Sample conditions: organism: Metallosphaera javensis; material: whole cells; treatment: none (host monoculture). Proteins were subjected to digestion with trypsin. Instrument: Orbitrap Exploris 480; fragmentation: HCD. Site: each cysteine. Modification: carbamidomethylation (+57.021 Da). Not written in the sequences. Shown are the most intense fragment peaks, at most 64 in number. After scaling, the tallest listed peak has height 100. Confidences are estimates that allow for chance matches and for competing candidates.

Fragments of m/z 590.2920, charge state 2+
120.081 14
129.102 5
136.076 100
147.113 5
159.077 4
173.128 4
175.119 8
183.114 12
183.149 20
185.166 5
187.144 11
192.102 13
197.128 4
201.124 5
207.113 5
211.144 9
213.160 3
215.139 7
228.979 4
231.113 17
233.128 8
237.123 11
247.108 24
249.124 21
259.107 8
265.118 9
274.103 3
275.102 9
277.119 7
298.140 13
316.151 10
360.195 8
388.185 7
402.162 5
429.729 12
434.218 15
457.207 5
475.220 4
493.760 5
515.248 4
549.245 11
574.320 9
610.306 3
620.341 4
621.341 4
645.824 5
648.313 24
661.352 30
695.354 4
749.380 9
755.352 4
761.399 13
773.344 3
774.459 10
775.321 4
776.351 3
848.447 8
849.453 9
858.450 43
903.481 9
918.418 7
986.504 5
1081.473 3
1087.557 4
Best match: TGYPIVDAGMR
Confidence in the match: firm
Mods: none
Elemental formula: C51H82N14O16S
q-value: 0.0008
Observed mass: 1178.569 Da
Stretches of unproven order: T1-G2, A8-M10
Ion assignments: 136.08 immonium Y | 858.45 y8 | 648.31 y6 | 434.22 y4 | 761.40 y7 | 429.73 y8^2 | 549.25 y5 | 316.15 y6-NH3^2 | 175.12 y1 | 159.08 b2